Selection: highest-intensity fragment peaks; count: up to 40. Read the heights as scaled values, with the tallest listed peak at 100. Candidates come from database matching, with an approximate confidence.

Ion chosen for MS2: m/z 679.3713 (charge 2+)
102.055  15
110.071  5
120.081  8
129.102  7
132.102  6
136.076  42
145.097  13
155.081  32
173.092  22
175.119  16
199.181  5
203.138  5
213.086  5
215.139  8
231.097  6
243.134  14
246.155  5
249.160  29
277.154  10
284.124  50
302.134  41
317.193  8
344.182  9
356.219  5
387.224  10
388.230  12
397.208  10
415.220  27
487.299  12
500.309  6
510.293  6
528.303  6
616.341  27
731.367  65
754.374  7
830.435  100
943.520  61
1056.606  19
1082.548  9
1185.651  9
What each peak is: 102.055 imm(E), 145.097 a2, 155.081 b2-H2O, 173.092 b2, 175.119 y1, 213.086 internal-TE-H2O, 215.139 internal-EL-CO, 231.097 internal-TE, 243.134 internal-EL, 246.155 y2, 284.124 b3-H2O, 302.134 b3, 317.193 y3, 344.182 internal-TEL, 356.219 internal-ELL, 387.224 a4, 388.230 y4, 397.208 b4-H2O, 415.220 b4, 487.299 y5, 500.309 a5, 510.293 b5-H2O, 528.303 b5, 616.341 y6, 731.367 y7, 830.435 y8, 943.520 y9, 1056.606 y10, 1185.651 y11
Sequences that fit: {"ATELLVDEVAAAR": 0.99}
Modified residues: none
Elemental formula: C58H100N16O21
Calculated monoisotopic mass: 1356.7249 Da
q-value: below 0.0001
Precursor neutral mass: 1356.728 Da
Stretches of unproven order: A1-T2

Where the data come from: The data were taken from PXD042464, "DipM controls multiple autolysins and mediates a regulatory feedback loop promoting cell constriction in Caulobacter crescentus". Sample species: Caulobacter vibrioides. Sample details: strain: NA1000 derivative; material: cells; extract: anti-FLAG co-immunoprecipitation after formaldehyde crosslinking. Proteins were digested with trypsin. Acquisition: HCD on Q Exactive Plus.